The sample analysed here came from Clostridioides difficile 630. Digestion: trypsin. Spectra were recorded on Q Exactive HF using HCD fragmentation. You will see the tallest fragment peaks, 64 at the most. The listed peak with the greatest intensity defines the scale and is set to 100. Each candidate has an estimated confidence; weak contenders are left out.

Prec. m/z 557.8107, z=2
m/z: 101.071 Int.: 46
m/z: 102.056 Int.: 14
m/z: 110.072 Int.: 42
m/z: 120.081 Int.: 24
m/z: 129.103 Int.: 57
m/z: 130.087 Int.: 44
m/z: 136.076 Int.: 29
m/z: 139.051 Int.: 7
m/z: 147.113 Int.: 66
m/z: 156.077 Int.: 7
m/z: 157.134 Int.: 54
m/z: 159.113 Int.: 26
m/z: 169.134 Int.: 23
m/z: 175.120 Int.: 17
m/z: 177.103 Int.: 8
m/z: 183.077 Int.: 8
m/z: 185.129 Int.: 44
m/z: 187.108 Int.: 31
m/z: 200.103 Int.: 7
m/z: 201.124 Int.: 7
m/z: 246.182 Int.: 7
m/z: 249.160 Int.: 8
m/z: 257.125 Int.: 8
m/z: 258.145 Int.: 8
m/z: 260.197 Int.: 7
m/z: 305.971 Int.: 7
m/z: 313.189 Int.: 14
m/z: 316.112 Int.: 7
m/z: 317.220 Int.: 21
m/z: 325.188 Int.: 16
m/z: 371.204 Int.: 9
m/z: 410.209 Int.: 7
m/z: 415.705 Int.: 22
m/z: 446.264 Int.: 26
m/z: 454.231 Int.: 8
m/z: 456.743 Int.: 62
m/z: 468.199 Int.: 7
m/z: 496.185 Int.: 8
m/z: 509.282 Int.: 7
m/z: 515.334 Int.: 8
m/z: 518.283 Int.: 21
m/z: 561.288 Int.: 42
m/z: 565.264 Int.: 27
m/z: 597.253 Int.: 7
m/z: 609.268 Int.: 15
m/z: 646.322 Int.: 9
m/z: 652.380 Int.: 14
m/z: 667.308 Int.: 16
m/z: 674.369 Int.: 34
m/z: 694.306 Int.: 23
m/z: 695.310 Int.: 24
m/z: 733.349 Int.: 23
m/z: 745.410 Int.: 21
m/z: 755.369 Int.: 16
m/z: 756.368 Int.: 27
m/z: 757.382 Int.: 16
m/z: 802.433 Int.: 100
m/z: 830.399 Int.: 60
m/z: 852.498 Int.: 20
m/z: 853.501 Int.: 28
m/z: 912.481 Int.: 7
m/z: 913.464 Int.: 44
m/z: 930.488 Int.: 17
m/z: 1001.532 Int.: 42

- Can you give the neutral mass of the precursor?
  The value is 1113.607 Da, the product of (m/z − 1.00728) and 2.

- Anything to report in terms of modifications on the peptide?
  No reportable modification.

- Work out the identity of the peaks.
  y1 147.11; y2 246.18; y3 317.22; y4 446.26; y5 561.29; y6 674.37; y7 745.41; y8 802.43; y9 930.49; y10 1001.53; b2 185.13; b3 313.19; y1-H2O 129.10; y1-NH3 130.09; y9-H2O 912.48; y9-NH3 913.46; y9-H2O^2 456.74; a2 157.13; internal AQ 200.10; internal AQG 257.13; Q immonium 101.07; E immonium 102.06

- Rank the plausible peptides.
  #1 IAQGALDEAVK (0.99)

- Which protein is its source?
  Acyl-CoA dehydrogenase, short-chain specific (acdB, Q188I5), residues 251 to 261.